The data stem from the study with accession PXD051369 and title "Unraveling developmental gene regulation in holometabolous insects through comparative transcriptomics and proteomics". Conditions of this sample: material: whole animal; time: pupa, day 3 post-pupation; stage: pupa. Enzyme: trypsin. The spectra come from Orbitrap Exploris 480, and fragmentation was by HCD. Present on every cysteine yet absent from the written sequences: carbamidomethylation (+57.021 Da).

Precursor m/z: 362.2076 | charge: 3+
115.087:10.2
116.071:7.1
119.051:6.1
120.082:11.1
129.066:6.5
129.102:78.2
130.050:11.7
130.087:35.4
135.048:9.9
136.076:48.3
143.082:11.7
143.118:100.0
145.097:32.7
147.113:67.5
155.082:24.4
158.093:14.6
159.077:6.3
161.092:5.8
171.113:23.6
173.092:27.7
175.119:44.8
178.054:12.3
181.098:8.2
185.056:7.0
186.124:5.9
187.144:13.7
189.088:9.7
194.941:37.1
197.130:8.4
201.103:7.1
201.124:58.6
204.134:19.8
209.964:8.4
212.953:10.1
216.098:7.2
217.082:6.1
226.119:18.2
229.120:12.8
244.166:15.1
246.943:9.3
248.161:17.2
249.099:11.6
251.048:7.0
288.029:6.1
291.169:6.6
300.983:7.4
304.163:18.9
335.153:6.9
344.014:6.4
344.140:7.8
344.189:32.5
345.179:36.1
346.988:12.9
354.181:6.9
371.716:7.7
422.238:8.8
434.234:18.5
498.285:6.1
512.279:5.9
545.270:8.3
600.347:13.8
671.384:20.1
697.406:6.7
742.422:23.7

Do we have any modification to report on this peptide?
Negative.

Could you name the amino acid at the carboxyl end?
Lysine, i.e. K.

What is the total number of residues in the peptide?
Number of residues: 11.

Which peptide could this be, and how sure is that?
* AVATAANNKPK (confidence 99%)

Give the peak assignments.
143.118,a2
129.102,y1-H2O
147.113,y1
130.087,y1-NH3
742.422,y7
171.113,b2
671.384,y6
244.166,y2
600.347,y5
422.238,y8++
371.716,y7++
498.285,y10-H2O++

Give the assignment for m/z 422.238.
The signal at m/z 422.238 is annotated y8++: the last 8 residues (TAANNKPK), charge 2+.

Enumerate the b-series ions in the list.
b2.